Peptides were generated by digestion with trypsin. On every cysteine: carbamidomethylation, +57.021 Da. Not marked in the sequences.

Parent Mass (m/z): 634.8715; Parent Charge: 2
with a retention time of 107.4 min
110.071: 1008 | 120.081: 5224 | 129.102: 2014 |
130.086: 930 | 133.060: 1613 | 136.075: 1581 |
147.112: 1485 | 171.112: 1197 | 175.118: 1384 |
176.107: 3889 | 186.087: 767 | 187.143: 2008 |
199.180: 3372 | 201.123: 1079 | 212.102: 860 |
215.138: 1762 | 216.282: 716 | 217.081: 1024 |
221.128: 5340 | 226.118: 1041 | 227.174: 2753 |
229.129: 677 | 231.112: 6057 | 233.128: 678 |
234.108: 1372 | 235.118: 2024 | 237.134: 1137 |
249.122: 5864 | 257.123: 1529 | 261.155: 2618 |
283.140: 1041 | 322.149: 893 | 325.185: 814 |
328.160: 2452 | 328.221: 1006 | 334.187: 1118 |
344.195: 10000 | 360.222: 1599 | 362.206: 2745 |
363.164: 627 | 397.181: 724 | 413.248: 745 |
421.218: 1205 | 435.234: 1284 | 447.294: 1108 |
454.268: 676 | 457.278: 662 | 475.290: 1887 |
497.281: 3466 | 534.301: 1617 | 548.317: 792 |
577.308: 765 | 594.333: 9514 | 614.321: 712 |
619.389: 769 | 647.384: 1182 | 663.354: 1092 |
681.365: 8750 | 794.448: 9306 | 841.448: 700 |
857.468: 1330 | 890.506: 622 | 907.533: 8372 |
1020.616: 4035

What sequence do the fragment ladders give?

A neutral mass of 1267.728 Da follows from the precursor at m/z 634.8715 with charge 2+.

y series, C-terminal end first, starting from the mass of water plus a proton (19.018):
y1 147.112: +128.094 = K
y2 261.155: +114.043 = N
y3 360.222: +99.067 = V
y4 497.281: +137.059 = H
y5 594.333: +97.052 = P
y6 681.365: +87.032 = S
y7 794.448: +113.083 = L/I
y8 907.533: +113.085 = L/I
y9 1020.616: +113.083 = L/I
Last y -> MH+ (whole peptide): 248.12 = a gap consistent with F + T

The b series goes from the N-terminus, and its starting value is a proton (1.007):
b2 249.122: +248.115 = a gap consistent with F + T
b3 362.206: +113.084 = L/I
b4 475.290: +113.084 = L/I

These steps get as far as {248.115}LLLSPHVNK, leaving the gaps open. L is written for L/I.

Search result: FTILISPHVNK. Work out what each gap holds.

248.115: FT, 248.116 by calculation
Total: 1267.729 Da calculated, 1267.728 Da from the precursor.

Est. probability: 0.99
Peak labels:
| m/z | ion |
|---|---|
| 110.07 | imm. H |
| 120.08 | imm. F |
| 129.10 | y1-H2O |
| 130.09 | y1-NH3 |
| 147.11 | y1 |
| 187.14 | TI-CO internal |
| 199.18 | IL-CO internal |
| 201.12 | IS internal |
| 215.14 | TI internal |
| 221.13 | a2 |
| 227.17 | IL internal |
| 231.11 | b2-H2O |
| 235.12 | PH internal |
| 237.13 | HV internal |
| 249.12 | b2 |
| 261.16 | y2 |
| 322.15 | SPH internal |
| 328.22 | TIL internal |
| 334.19 | PHV internal |
| 344.20 | b3-H2O |
| 360.22 | y3 |
| 362.21 | b3 |
| 421.22 | SPHV internal |
| 435.23 | ISPH internal |
| 447.29 | a4 |
| 454.27 | y8++ |
| 457.28 | b4-H2O |
| 475.29 | b4 |
| 497.28 | y4 |
| 577.31 | y5-NH3 |
| 594.33 | y5 |
| 663.35 | y6-H2O |
| 681.37 | y6 |
| 794.45 | y7 |
| 890.51 | y8-NH3 |
| 907.53 | y8 |
| 1020.62 | y9 |